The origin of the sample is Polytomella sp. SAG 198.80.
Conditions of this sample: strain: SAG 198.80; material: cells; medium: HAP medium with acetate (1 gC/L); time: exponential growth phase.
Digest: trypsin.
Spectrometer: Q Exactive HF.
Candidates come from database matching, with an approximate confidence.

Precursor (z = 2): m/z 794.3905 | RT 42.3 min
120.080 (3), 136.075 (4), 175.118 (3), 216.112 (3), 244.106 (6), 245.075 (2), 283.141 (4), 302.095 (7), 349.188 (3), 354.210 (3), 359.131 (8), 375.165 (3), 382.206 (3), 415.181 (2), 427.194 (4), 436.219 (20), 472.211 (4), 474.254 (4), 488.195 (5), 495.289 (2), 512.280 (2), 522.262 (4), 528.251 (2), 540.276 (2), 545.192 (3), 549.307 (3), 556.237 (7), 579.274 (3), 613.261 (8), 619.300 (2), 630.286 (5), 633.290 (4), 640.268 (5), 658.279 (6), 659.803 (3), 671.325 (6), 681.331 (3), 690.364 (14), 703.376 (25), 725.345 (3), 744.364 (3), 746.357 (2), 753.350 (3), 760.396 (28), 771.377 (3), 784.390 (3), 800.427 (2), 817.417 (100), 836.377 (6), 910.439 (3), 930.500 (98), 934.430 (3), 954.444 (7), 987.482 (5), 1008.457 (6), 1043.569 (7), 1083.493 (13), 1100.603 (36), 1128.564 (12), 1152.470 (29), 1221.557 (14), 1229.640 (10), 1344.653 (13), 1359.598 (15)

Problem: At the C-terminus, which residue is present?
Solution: Lysine, K.

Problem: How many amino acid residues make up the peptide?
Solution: It contains 16 residues.

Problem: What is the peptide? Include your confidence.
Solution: GWDEGILGGPGISAMK (99%)

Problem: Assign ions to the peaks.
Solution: a2 = 216.112, b2 = 244.106, DE internal = 245.075, DEG internal = 302.095, y3 = 349.188, b3 = 359.131, DEGI internal = 415.181, y4 = 436.219, b5 = 545.192, y5 = 549.307, a6 = 630.286, b6-H2O = 640.268, b6 = 658.279, y7 = 703.376, b7-H2O = 753.350, y8 = 760.396, y9 = 817.417, y10 = 930.500, y12 = 1100.603, y13 = 1229.640
Probable second peptide in the scan: ARFEELC(cam)MDLFR [z=2] - y1 = 175.118, b5 = 633.290, y5 = 681.331, y7 = 954.444, y8 = 1083.493, b9 = 1152.470, y10 = 1359.598